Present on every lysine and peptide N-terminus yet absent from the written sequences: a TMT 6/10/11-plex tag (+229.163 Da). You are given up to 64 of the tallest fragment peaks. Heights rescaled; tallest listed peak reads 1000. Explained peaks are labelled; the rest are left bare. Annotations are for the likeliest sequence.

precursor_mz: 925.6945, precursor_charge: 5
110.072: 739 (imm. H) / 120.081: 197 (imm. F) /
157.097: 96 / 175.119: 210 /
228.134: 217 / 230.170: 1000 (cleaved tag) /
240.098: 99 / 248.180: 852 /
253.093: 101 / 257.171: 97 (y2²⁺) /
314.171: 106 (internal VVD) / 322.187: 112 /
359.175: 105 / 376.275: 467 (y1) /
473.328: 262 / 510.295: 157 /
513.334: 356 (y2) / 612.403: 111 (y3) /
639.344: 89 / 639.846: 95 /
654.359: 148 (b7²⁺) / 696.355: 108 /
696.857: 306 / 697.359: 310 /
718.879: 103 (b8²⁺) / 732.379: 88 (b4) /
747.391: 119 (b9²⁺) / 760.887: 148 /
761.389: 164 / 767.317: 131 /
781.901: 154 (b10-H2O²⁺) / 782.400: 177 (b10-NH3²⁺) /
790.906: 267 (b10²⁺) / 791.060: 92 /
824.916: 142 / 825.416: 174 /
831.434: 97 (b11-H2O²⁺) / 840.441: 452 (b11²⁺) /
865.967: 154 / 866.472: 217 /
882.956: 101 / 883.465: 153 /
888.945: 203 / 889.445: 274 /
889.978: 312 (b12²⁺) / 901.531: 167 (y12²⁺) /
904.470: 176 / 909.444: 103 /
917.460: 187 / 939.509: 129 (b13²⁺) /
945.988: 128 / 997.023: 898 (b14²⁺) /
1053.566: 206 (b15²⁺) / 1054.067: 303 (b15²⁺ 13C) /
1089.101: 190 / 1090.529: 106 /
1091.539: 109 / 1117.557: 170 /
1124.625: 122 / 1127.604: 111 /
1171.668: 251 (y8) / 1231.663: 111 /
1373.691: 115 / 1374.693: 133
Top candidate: EMIESMKEGSVVVDLAAEAGGNFATTKPGELYVHK
Match confidence: 0.99
Alternatives: -
Precursor mass error: -8.2 ppm | Matched intensity: 50% | Source protein: NAD(P) transhydrogenase, mitochondrial (NNT, A0A3Q2HMT7) | Measured neutral mass: 4623.436 Da | Stretches of unproven order: E1-E4, S5-K7, A16-F23, A24-K27, P28-Y32

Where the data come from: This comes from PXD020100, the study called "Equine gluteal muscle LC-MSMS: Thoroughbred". Origin (species): Equus caballus. Sample conditions: strain: Thoroughbred; material: gluteus medius muscle; mixed groups: 5 RER-susceptible and 5 control horses in one TMT11 multiplex. The peptides result from digestion with trypsin. The instrument used was Q Exactive HF.